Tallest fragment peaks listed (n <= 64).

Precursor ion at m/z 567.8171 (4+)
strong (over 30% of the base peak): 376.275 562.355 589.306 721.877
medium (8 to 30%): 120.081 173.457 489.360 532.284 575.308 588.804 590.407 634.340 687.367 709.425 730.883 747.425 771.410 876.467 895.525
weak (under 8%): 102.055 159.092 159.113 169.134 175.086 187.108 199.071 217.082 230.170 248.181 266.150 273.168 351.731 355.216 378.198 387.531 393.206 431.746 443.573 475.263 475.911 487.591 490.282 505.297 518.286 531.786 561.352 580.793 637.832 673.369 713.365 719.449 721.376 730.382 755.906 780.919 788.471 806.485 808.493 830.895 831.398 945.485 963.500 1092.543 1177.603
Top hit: (tmt)-K(tmt)DC(cam)SNNPVSVFWK(tmt)
Estimated probability: 99%
Modifications: a TMT 6/10/11-plex tag on the N-terminus, a TMT 6/10/11-plex tag on K1, carbamidomethylation on C3 and a TMT 6/10/11-plex tag on K13
Chemical formula: C94[13C]12H165N22[15N]3O27S
Calculated mass: 2267.2341 Da
Error: +2.3 ppm
Bonds covered: 11 of 12
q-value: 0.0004
Protein: ADP-ribosyl cyclase/cyclic ADP-ribose hydrolase 1 (CD38, P28907)
Neutral mass: 2267.239 Da
Order taken from the database: K1-D2
Marked peaks:
120.08 → immonium F
159.09 → immonium W
159.11 → int. VS-CO
187.11 → int. VS
230.17 → whole tag
273.17 → y2-NH3++
351.73 → b2++
355.22 → y3++
376.28 → y1
431.75 → b3++
475.26 → b4++
532.28 → b5++
562.36 → y2
580.79 → b6-NH3++
589.31 → b6++
637.83 → b7++
687.37 → b8++
709.43 → y3
721.88 → b9-H2O++
730.88 → b9++
771.41 → b10-H2O++
808.49 → y4
895.53 → y5
1177.60 → b6

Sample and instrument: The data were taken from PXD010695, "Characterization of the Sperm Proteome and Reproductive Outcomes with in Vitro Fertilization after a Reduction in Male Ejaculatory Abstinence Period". The biological source of the sample is Homo sapiens. Recorded for this sample: material: sperm from semen; clinical group: normal. The proteins underwent trypsin digestion. Acquisition details: instrument Orbitrap Fusion, fragmentation HCD.